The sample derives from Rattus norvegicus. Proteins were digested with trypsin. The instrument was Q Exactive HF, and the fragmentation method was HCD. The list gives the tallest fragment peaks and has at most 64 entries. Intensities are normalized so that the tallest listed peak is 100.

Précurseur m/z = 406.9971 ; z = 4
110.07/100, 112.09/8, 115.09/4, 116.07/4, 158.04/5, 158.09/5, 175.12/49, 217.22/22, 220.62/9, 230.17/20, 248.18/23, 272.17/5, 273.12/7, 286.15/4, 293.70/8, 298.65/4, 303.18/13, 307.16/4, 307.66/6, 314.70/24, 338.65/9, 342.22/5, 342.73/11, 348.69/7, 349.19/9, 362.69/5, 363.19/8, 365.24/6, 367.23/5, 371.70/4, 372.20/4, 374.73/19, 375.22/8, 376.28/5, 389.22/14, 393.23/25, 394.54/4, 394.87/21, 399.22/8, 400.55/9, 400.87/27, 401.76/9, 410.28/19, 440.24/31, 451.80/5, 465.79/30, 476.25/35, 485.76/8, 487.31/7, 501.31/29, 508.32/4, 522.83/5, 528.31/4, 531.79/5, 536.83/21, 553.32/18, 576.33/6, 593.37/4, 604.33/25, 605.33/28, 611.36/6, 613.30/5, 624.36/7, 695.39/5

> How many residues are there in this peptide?
Its length is 10 residues.

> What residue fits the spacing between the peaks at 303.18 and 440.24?
For a gap of 137.06, the match is histidine (H), with residue mass 137.06.

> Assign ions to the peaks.
y1 at 175.12, y2 at 303.18, y3 at 440.24, y3++ at 220.62, y4 at 553.32, y5 at 624.36, y6 at 695.39, b3++ at 401.76, b4++ at 465.79, b5++ at 501.31, b6++ at 536.83, b7++ at 593.37, y1-NH3 at 158.09, y2-NH3 at 286.15, b2-NH3++ at 342.73, b6-NH3++ at 528.31, H immonium at 110.07, R-NH3 immonium at 112.09, cleaved tag at 230.17

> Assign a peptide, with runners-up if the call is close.
[TMT6plex]-K[TMT6plex]NTQAALHQR
Confidence in the match: firm, 99%
Competing matches: -

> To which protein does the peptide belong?
Early endosome antigen 1 (Eea1, A0A8I6AIN6), residues 480 to 489.

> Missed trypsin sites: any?
Cleavage was missed after K1, for a total of 1.